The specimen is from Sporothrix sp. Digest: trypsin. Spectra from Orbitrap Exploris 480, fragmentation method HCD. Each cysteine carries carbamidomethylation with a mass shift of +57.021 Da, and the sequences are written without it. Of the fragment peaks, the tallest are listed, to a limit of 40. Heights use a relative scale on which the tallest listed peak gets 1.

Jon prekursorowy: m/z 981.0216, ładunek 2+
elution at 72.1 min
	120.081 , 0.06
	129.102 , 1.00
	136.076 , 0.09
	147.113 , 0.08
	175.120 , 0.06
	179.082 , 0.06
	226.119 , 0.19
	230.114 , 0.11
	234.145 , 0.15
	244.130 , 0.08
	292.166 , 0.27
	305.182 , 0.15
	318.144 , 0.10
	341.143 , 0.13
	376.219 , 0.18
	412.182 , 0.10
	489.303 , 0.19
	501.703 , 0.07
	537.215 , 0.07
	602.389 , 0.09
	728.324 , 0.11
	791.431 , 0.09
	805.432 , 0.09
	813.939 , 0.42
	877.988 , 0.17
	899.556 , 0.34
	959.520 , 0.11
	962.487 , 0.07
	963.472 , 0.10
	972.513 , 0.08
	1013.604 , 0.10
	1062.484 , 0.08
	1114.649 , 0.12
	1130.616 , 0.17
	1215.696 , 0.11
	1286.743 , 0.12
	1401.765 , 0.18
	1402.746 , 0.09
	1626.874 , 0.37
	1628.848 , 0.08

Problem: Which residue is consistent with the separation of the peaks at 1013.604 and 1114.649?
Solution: The gap is 101.045, which matches threonine (T), residue mass 101.048.

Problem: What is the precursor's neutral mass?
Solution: From (m/z − 1.00728) × 2 we get 1960.029 Da.

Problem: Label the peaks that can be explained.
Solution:
y1	147.11
y2	234.15
y3	305.18
y4	376.22
y5	489.30
y6	602.39
y9	899.56
y10	1013.60
y11	1114.65
y12	1215.70
y13	1286.74
y14	1401.77
y16	1626.87
y16 2+	813.94
y17 2+	877.99
b9	1062.48
y1-H2O	129.10
y16-NH3 2+	805.43
b2-NH3	318.14
a1	179.08
parent-NH3 2+	972.51
internal PQ	226.12
internal AAS	230.11
internal PQD	341.14
internal PQDA	412.18
immonium Y	136.08

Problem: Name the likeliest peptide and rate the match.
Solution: (carb)-YKPQDATTNPSLILAASK
Match probability: 85%

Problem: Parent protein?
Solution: Transaldolase (TAL1, A0ABP0CAH3, Sporothrix eucalyptigena), residues 28 to 45; number of other genes with the same peptide: 1.

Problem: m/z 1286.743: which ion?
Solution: The peak at m/z 1286.743 is assigned to y13, which represents the last 13 residues (ATTNPSLILAASK), charge 1+.